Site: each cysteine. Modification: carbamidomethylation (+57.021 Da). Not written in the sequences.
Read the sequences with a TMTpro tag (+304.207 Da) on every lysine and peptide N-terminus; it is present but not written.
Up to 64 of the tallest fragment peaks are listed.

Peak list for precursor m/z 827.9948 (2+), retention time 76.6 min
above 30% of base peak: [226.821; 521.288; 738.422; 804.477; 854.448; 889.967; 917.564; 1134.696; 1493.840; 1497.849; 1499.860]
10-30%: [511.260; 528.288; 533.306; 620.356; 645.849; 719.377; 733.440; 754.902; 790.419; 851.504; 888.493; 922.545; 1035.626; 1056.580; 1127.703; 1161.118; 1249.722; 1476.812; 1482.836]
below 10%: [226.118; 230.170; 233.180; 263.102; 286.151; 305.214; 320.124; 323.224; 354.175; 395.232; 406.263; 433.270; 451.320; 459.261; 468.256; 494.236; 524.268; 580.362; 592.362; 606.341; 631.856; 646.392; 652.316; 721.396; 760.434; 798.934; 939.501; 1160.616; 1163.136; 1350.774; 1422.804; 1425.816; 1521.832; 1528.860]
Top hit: TDVLALPLPQQR
Posterior probability: 99%
Lower-ranked matches: none found
Mods: only the fixed ones
Precursor error: +0.7 ppm
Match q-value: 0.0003
Neutral mass: 1653.975 Da
Residues the ladder does not order: P7-L8, P9-R12
Marked peaks: 1134.70 y10, 738.42 y6, 804.48 b5, 521.29 b2, 917.56 b6, 511.26 y4-17, 733.44 b4, 1035.63 y9, 922.55 y8, 528.29 y4, 620.36 b3, 1249.72 y11, 851.50 y7, 1127.70 b8, 406.26 b1, 721.40 y6-17, 305.21 whole tag, 226.12 int PQ, 354.18 int PQQ, 286.15 y2-17, 592.36 a3

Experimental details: Proteins were cut into peptides with trypsin. Mass spectrometer: Orbitrap Fusion Lumos.